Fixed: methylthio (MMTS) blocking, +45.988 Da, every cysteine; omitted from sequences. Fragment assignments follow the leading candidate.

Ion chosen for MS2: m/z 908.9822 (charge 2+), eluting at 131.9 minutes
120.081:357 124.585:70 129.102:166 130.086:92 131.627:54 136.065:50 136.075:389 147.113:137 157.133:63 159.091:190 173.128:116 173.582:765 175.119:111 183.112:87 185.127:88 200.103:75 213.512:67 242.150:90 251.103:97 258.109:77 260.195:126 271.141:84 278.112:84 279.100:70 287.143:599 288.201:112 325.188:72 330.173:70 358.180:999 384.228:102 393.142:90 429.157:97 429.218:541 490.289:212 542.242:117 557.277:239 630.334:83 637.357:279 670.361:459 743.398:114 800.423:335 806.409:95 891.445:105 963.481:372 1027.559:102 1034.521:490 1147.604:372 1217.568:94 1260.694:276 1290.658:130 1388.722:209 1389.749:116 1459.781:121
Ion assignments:
| m/z | ion |
|---|---|
| 147.113 | y(1) |
| 260.195 | y(2) |
| 490.289 | y(4) |
| 637.357 | y(5) |
| 800.423 | y(6) |
| 963.481 | y(7) |
| 1034.521 | y(8) |
| 1147.604 | y(9) |
| 1260.694 | y(10) |
| 1459.781 | y(12) |
| 287.143 | b(2) |
| 358.180 | b(3) |
| 429.218 | b(4) |
| 557.277 | b(5) |
| 670.361 | b(6) |
| 129.102 | y(1)-H2O |
| 130.086 | y(1)-NH3 |
| 157.133 | int(IA-CO) |
| 185.127 | int(IA) |
| 200.103 | int(AQ) |
| 242.150 | int(QL) |
| 271.141 | int(AAQ) |
| 384.228 | int(IAAQ) |
| 120.081 | F immonium |
| 136.075 | Y immonium |
Candidate: [Acetyl]-MIAAQLLAYYFTELK
Confidence in the match: 0.99
PTMs: acetylation on the N-terminus
Calculated mass: 1815.9481 Da
Explained intensity: 67%
Backbone bonds with an ion: 12 of 14
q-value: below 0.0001
Measured neutral mass: 1815.950 Da
Residues whose order the peaks leave open: M1-I2, T12-E13

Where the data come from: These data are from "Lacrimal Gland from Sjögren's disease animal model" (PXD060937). Organism of origin: Mus musculus. Sample conditions: material: lacrimal gland; strain: NOR/LtJ (NOD-derived); health: Sjögren's disease model (dry eye); time: 38 weeks of age; extract: urea lysate, S-Trap tryptic digest. Protein cleavage by trypsin. How were the spectra acquired? On Orbitrap Fusion ETD, using HCD.